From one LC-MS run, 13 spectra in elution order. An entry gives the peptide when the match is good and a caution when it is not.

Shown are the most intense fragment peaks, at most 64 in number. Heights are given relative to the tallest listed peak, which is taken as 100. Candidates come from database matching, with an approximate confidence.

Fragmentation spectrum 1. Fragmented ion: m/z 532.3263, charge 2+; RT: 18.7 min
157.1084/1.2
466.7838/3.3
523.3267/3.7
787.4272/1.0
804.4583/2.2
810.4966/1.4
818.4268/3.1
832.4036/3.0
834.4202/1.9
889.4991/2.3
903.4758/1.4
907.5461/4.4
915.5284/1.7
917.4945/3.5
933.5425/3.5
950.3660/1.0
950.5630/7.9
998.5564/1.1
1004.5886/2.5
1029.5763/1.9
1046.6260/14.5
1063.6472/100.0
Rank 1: RPHLSGRKL
Probability correct: 90%
Molecular formula: C46H82N18O11
Monoisotopic mass: 1062.6410 Da
Matched intensity: 71%
Cleavages seen: 4 of 8
Protein's organism: Homo sapiens
Ions assigned:
m/z 1063.6472: p
m/z 907.5461: y8
m/z 523.3267: p-H2O(2+)
m/z 466.7838: b8(2+)
m/z 804.4583: b7
m/z 915.5284: b8-NH3
m/z 810.4966: y7
m/z 787.4272: b7-NH3

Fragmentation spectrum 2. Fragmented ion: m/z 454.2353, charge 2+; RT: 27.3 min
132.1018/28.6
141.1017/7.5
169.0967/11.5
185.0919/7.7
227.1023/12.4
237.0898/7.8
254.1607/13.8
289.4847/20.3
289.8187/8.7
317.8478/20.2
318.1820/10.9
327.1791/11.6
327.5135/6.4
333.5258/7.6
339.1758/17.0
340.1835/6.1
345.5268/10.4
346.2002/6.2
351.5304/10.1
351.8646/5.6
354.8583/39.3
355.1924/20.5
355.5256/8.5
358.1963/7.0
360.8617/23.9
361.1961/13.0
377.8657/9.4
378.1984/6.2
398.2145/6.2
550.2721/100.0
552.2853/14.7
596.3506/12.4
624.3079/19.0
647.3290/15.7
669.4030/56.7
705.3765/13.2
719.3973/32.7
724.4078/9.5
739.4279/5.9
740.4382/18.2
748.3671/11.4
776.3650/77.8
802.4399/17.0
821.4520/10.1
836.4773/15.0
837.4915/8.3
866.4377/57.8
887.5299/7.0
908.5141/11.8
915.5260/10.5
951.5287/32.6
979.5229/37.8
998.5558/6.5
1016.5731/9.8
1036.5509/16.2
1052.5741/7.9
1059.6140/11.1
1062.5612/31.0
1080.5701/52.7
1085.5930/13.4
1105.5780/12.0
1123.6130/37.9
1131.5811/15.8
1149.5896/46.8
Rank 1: SPVPNGHSL
Probability correct: 50%
Ions assigned:
m/z 776.3650: b8
m/z 132.1018: y1
m/z 624.3079: y6
m/z 552.2853: b6
m/z 705.3765: y7-H2O
m/z 185.0919: b2

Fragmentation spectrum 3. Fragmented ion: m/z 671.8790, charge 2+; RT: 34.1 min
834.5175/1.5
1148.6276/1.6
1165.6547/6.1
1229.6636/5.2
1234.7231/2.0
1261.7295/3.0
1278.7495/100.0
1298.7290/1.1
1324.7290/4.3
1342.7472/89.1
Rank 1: IPRLPERM(+15.99)TTL
Probability correct: 60%
Ions assigned:
m/z 1342.7472: p
m/z 1229.6636: y10

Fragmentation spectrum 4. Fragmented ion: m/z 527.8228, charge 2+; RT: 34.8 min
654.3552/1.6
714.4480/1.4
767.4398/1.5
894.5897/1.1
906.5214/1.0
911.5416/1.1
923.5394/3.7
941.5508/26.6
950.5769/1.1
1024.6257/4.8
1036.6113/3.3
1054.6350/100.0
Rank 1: SPREALIRL
Probability correct: 90%
Molecular formula: C46H83N15O13
Monoisotopic mass: 1053.6295 Da
Matched intensity: 75%
Cleavages seen: 4 of 8
Protein's organism: Homo sapiens
Ions assigned:
m/z 1054.6350: p
m/z 923.5394: b8
m/z 654.3552: b6
m/z 767.4398: b7
m/z 714.4480: y6
m/z 950.5769: y8-NH3
m/z 906.5214: b8-NH3

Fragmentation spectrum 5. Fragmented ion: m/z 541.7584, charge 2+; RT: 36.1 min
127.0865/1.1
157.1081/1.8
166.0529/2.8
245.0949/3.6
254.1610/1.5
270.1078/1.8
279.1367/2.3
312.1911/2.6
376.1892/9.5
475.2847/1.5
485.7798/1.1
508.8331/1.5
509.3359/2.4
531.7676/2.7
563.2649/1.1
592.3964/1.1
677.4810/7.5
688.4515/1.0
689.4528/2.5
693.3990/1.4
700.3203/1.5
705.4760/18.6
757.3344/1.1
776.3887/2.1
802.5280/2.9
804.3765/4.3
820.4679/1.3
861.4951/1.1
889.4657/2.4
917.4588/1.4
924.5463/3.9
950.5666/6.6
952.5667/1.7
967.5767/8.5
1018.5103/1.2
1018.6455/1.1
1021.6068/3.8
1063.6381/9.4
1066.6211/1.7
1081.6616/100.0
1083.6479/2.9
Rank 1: GPDIHHFIM(+15.99)
Probability correct: 90%
Molecular formula: C49H71N13O13S
Monoisotopic mass: 1081.5015 Da
Matched intensity: 8%
Cleavages seen: 5 of 8
Protein's organism: Homo sapiens
Ions assigned:
m/z 804.3765: b7
m/z 166.0529: y1
m/z 889.4657: a8
m/z 279.1367: y2
m/z 270.1078: b3
m/z 700.3203: y5
m/z 917.4588: b8
m/z 563.2649: y4
m/z 127.0865: a2

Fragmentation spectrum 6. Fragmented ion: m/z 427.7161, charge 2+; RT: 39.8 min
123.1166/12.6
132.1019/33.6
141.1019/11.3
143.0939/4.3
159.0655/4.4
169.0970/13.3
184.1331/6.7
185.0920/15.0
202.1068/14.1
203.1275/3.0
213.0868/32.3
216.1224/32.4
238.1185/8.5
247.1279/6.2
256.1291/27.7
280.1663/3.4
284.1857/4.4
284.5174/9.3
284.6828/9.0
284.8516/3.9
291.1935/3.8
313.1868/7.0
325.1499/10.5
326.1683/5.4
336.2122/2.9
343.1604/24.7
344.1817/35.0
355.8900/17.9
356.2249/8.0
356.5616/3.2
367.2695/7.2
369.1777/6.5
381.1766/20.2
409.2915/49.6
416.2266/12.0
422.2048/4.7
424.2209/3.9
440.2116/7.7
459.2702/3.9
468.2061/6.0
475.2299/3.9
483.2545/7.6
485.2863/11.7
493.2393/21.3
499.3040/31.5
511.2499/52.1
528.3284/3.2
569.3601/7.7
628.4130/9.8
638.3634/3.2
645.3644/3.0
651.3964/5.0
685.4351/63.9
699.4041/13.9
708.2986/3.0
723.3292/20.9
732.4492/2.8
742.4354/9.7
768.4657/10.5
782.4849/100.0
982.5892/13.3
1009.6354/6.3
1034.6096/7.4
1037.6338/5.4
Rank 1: SPASPAPDL
Probability correct: 99%
Molecular formula: C37H59N9O14
Monoisotopic mass: 853.4181 Da
Matched intensity: 33%
Cleavages seen: 7 of 8
Protein's organism: Homo sapiens
Ions assigned:
m/z 511.2499: b6
m/z 344.1817: y3
m/z 132.1019: y1
m/z 256.1291: b3
m/z 343.1604: b4
m/z 493.2393: b6-H2O
m/z 723.3292: b8
m/z 381.1766: int PAPD
m/z 185.0920: b2
m/z 325.1499: b4-H2O
m/z 238.1185: b3-H2O
m/z 440.2116: b5
m/z 483.2545: a6
m/z 247.1279: y2
m/z 326.1683: y3-H2O
m/z 422.2048: b5-H2O
m/z 424.2209: int PASPA

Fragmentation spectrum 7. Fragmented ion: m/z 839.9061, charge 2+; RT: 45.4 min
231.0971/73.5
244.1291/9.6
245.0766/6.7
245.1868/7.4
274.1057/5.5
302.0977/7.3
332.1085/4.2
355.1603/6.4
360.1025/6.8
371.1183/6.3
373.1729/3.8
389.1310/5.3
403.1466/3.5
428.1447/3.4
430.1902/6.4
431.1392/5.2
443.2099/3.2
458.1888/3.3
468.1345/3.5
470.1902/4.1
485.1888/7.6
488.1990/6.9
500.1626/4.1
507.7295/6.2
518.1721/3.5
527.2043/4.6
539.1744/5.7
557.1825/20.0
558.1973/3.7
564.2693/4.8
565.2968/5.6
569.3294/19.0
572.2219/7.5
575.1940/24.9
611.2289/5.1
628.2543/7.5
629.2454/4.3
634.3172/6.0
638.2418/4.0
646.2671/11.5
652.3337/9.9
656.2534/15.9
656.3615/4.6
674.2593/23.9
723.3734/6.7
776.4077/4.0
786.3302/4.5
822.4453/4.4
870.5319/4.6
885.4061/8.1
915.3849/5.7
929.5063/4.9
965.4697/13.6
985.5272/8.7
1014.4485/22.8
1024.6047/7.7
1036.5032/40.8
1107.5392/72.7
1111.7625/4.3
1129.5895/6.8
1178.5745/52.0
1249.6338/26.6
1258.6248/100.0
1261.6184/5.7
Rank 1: TPEQPGLNGAAAAAAGAPD
Probability correct: 90%
Molecular formula: C70H111N21O27
Monoisotopic mass: 1677.7958 Da
Matched intensity: 37%
Cleavages seen: 7 of 18
Protein's organism: Homo sapiens
Ions assigned:
m/z 231.0971: y2
m/z 1107.5392: b12
m/z 1178.5745: b13
m/z 1036.5032: b11
m/z 1249.6338: b14
m/z 965.4697: b10
m/z 723.3734: b7
m/z 430.1902: y5
m/z 355.1603: int PEQ

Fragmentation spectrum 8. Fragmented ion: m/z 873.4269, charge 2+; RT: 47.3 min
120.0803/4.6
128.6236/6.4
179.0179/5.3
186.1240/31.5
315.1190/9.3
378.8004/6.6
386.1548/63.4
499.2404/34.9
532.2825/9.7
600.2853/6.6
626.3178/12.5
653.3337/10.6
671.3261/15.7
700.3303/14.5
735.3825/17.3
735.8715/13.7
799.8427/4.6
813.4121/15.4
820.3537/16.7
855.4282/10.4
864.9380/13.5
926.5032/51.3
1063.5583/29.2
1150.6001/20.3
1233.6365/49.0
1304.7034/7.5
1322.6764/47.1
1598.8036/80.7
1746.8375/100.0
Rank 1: SNNRLDLLHSTAFEE
Probability correct: 99%
Molecular formula: C74H116N22O27
Monoisotopic mass: 1744.8380 Da
Matched intensity: 53%
Cleavages seen: 9 of 14
Protein's organism: Homo sapiens
Ions assigned:
m/z 1598.8036: b14
m/z 926.5032: b8
m/z 1233.6365: b11-H2O
m/z 1322.6764: b12
m/z 1063.5583: b9
m/z 1150.6001: b10
m/z 735.3825: b13(2+)
m/z 820.3537: y7
m/z 813.4121: b7
m/z 700.3303: b6
m/z 626.3178: b11(2+)
m/z 653.3337: b12-NH3(2+)
m/z 532.2825: b9(2+)
m/z 120.0803: Imm-F

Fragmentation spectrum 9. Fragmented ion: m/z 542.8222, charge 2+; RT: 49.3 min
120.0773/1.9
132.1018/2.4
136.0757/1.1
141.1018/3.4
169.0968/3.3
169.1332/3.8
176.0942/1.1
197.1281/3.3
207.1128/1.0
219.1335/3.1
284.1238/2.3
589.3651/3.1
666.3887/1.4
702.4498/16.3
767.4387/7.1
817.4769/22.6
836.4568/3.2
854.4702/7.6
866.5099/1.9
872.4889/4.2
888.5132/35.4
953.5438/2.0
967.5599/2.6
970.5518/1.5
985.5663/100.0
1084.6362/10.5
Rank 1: VPADIRLTSI
Probability correct: 99%
Molecular formula: C48H85N13O15
Monoisotopic mass: 1083.6288 Da
Matched intensity: 88%
Cleavages seen: 7 of 9
Protein's organism: Homo sapiens
Ions assigned:
m/z 985.5663: y9
m/z 888.5132: y8
m/z 817.4769: y7
m/z 702.4498: y6
m/z 1084.6362: p
m/z 169.1332: a2
m/z 141.1018: int PA-CO
m/z 169.0968: int PA
m/z 197.1281: b2
m/z 219.1335: y2
m/z 589.3651: y5
m/z 967.5599: y9-H2O
m/z 132.1018: y1
m/z 284.1238: int PAD
m/z 953.5438: b9
m/z 866.5099: b8
m/z 666.3887: int PADIRL

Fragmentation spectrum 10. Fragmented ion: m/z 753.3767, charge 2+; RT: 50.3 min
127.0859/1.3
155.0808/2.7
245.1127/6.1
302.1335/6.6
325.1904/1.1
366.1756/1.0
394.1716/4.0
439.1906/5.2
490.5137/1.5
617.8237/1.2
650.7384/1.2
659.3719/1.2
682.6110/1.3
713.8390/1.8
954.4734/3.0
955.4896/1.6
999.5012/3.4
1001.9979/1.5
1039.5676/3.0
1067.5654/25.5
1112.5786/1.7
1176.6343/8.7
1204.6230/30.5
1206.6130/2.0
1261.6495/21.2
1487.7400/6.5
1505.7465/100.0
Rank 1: (-17.03)-QGGPALGRSFLHGPE
Probability correct: 90%
Molecular formula: C67H100N20O20
Monoisotopic mass: 1504.7423 Da
Matched intensity: 88%
Cleavages seen: 6 of 14
Protein's organism: Homo sapiens
Ions assigned:
m/z 1505.7465: p
m/z 1204.6230: b12
m/z 1067.5654: b11
m/z 1261.6495: b13
m/z 302.1335: y3
m/z 245.1127: y2
m/z 439.1906: y4
m/z 394.1716: b5
m/z 999.5012: y9
m/z 954.4734: b10
m/z 1039.5676: a11
m/z 155.0808: int GP
m/z 1112.5786: y10
m/z 127.0859: int GP-CO
m/z 366.1756: a5

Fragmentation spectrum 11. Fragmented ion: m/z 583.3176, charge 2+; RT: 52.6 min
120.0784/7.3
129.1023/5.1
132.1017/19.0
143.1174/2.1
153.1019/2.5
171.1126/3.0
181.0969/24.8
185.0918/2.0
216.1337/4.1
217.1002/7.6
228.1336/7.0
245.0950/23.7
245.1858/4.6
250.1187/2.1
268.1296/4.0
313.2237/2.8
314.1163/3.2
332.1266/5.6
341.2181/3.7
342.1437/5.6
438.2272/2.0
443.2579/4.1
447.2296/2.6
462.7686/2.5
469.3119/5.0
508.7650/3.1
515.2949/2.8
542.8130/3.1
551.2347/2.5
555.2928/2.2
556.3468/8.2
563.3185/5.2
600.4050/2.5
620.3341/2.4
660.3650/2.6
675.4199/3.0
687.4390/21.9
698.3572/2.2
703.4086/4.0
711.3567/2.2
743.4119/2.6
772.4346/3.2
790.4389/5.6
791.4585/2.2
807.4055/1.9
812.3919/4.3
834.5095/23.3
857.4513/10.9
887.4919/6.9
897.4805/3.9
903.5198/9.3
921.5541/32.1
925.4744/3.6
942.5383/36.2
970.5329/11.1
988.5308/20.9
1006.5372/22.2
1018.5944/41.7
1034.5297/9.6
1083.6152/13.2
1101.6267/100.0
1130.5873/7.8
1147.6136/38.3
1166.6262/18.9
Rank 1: M(+15.99)PSFSKIGGIL
Probability correct: 99%
Molecular formula: C53H88N12O15S
Monoisotopic mass: 1164.6213 Da
Matched intensity: 41%
Cleavages seen: 8 of 10
Protein's organism: Homo sapiens
Ions assigned:
m/z 1018.5944: y10
m/z 181.0969: b2-CH4SO
m/z 245.0950: b2
m/z 834.5095: y8
m/z 1006.5372: a10
m/z 687.4390: y7
m/z 132.1017: y1
m/z 970.5329: b10-CH4SO
m/z 857.4513: b9-CH4SO
m/z 1034.5297: b10
m/z 903.5198: y9-H2O
m/z 217.1002: a2
m/z 120.0784: Imm-F
m/z 228.1336: int IGG
m/z 332.1266: b3
m/z 245.1858: y2
m/z 268.1296: b3-CH4SO
m/z 341.2181: y4-H2O
m/z 314.1163: b3-H2O
m/z 508.7650: b10-H2O(2+)
m/z 743.4119: b7-CH4SO
m/z 600.4050: y6
m/z 807.4055: b7

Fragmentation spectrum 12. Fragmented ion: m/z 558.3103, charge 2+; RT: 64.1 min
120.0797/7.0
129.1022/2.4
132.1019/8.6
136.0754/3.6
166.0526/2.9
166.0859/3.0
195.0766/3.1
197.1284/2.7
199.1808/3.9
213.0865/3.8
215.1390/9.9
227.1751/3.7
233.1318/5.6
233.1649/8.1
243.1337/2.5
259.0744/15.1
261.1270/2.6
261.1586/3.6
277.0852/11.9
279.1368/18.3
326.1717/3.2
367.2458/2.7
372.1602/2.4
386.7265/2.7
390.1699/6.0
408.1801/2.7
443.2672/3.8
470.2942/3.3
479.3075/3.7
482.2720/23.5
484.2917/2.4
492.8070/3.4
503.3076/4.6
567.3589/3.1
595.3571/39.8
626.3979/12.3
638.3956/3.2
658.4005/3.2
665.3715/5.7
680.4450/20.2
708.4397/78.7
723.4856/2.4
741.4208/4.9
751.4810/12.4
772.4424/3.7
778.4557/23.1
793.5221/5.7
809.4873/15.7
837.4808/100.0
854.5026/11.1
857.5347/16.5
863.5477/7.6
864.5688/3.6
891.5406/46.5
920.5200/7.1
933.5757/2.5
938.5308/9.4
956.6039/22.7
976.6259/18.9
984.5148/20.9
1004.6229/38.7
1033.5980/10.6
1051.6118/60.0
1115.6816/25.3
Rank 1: RPIDILEM(+15.99)L
Probability correct: 99%
Molecular formula: C49H86N12O15S
Monoisotopic mass: 1114.6056 Da
Matched intensity: 44%
Cleavages seen: 6 of 8
Protein's organism: Homo sapiens
Ions assigned:
m/z 837.4808: b7
m/z 708.4397: b6
m/z 595.3571: b5
m/z 482.2720: b4
m/z 984.5148: b8
m/z 680.4450: a6
m/z 279.1368: y2
m/z 809.4873: a7
m/z 215.1390: y2-CH4SO
m/z 132.1019: y1
m/z 920.5200: b8-CH4SO
m/z 390.1699: y3-H2O
m/z 326.1717: int PID
m/z 567.3589: a5
m/z 367.2458: b3
m/z 408.1801: y3
m/z 261.1270: y2-H2O

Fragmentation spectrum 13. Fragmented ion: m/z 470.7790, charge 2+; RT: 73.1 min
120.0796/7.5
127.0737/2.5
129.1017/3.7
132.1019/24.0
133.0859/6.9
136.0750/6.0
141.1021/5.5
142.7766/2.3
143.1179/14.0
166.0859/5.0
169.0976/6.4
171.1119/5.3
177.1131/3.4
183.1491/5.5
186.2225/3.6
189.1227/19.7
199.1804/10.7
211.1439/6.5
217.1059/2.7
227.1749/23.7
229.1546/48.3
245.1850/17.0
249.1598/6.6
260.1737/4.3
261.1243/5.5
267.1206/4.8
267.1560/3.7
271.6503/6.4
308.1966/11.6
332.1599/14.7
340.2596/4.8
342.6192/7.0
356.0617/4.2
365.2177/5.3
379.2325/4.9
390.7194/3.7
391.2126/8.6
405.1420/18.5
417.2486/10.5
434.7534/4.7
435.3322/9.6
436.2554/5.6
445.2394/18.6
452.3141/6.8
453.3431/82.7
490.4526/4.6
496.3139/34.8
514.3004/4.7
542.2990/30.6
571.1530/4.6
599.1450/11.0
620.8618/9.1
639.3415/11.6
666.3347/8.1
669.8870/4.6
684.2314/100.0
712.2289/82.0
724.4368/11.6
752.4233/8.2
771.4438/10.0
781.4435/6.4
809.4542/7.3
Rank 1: APYIPPLGL
Probability correct: 99%
Molecular formula: C47H73N9O11
Monoisotopic mass: 939.5430 Da
Matched intensity: 28%
Cleavages seen: 7 of 8
Protein's organism: Homo sapiens
Ions assigned:
m/z 496.3139: y5
m/z 542.2990: b5
m/z 132.1019: y1
m/z 189.1227: y2
m/z 445.2394: b4
m/z 332.1599: b3
m/z 724.4368: a7
m/z 308.1966: int IPP
m/z 639.3415: b6
m/z 417.2486: a4
m/z 752.4233: b7
m/z 809.4542: b8
m/z 169.0976: b2
m/z 136.0750: Imm-Y
m/z 141.1021: a2
m/z 171.1119: y2-H2O
m/z 365.2177: int PPLG
m/z 514.3004: a5

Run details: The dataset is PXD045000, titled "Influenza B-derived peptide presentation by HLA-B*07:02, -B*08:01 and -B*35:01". Species: Homo sapiens. Recorded for this sample: strain: C1R.B*07:02; material: B-lymphoblastoid cells; genotype: transfected with HLA-B*07:02; treatment: uninfected; extract: HLA class I peptides immunopurified with W6/32 antibody; fraction: pool 1. The samples were not digested with a protease. Mass spectrometer used: Q Exactive.